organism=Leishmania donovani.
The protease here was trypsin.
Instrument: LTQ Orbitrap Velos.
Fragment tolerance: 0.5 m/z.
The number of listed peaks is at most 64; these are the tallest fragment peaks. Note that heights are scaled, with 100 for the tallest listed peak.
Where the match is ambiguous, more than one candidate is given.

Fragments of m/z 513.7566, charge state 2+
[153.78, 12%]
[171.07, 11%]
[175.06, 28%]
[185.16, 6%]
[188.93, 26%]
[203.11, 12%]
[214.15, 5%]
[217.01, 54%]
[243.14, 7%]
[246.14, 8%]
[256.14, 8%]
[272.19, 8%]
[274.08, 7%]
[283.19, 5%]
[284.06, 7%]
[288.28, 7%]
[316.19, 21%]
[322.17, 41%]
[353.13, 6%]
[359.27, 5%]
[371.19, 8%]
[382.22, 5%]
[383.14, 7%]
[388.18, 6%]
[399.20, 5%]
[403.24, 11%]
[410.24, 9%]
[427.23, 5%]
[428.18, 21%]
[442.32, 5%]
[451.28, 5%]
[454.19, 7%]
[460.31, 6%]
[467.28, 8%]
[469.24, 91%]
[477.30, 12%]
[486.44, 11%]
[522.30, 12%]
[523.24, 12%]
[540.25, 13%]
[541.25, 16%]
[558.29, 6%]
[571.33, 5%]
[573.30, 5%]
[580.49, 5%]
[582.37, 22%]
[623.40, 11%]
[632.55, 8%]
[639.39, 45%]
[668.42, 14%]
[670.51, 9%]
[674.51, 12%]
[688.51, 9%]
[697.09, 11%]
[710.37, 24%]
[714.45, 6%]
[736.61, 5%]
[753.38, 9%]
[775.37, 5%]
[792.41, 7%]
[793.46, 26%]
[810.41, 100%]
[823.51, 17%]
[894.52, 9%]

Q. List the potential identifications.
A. SEGNGLFFR (99%)

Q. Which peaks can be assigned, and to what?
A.
  175.06 y1
  322.17 y2
  469.24 y3
  582.37 y4
  639.39 y5
  753.38 y6
  810.41 y7
  217.01 b2
  274.08 b3
  388.18 b4
  558.29 b6
  451.28 y3-H2O
  792.41 y7-H2O
  256.14 b3-H2O
  371.19 b4-NH3
  427.23 b5-H2O
  428.18 b5-NH3
  540.25 b6-H2O
  541.25 b6-NH3
  246.14 a3

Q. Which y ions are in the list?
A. y1, y2, y3, y4, y5, y6 and y7.